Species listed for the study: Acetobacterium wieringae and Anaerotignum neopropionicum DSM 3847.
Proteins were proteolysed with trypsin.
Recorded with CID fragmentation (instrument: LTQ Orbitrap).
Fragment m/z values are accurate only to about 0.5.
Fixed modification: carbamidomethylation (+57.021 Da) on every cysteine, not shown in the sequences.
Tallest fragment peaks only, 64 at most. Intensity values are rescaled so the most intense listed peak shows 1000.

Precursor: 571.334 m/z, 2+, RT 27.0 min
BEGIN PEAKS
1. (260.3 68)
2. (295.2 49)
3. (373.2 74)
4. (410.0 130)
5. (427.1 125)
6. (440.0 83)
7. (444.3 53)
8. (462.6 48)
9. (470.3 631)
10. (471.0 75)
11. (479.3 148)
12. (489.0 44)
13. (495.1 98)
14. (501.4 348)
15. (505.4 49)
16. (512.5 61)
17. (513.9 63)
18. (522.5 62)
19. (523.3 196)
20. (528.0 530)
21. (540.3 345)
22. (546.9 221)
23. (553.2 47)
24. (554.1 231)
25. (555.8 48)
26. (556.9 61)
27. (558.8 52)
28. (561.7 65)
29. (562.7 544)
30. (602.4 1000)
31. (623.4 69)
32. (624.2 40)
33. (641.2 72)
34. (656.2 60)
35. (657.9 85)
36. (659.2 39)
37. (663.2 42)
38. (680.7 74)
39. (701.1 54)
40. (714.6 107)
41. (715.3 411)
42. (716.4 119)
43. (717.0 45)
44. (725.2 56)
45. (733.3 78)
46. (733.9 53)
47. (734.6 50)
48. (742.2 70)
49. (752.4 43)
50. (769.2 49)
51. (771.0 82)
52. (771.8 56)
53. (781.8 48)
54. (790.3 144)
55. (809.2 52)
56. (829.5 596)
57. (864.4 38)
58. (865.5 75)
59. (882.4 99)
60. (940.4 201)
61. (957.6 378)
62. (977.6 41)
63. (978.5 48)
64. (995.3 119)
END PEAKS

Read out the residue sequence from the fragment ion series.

Precursor m/z 571.334 at 2+ works out to 1140.653 Da neutral mass.

y series, read from the C-terminus, beginning at water plus a proton (19.018):
y2 260.3: +241.3 = perhaps K/Q + L/I (order unknown)
y3 373.2: +112.9 = L/I
y4 444.3: +71.1 = A
y5 501.4: +57.1 = G
y6 602.4: +101.0 = T
y7 715.3: +112.9 = L/I
y8 829.5: +114.2 = N
y9 957.6: +128.1 = K/Q
MH+ - last y ion: 184.1 = perhaps A + L/I, or P + S (order unknown)

b ladder (N-terminus first), start = proton (1.007):
b 427.1: +426.1 = a stretch that the mass alone does not identify
b 540.3: +113.2 = L/I
b 882.4: +342.1 = perhaps R + W (order unknown)
Mass difference, last b ion to MH+ minus H2O: 241.3 = perhaps K/Q + L/I (order unknown)

Combined: <184.1>(K/Q)NLTGAL<241.3>. These steps give only the mass of each gap. Leu and Ile weigh the same, so both are written L.

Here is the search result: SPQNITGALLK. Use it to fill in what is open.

184.1 Da is SP, whose residues add up to 184.085.
241.3 Da is LK, whose residues add up to 241.179.
The whole peptide comes to 1140.650 Da, against 1140.653 measured.

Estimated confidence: almost certain, 99%
Peak identities:
ion	m/z
y2	260.3
y3	373.2
y4	444.3
y5	501.4
y6	602.4
y7	715.3
y8	829.5
y9	957.6
y9(2+)	479.3
y10(2+)	528.0
b4	427.1
b5	540.3
b9	882.4
b3-H2O	295.2
b5-NH3	523.3
b8-NH3	752.4
b9-H2O	864.4
b9-NH3	865.5
b10-H2O	977.6
b10-NH3	978.5
parent-H2O(2+)	562.7
y7 iso1	716.4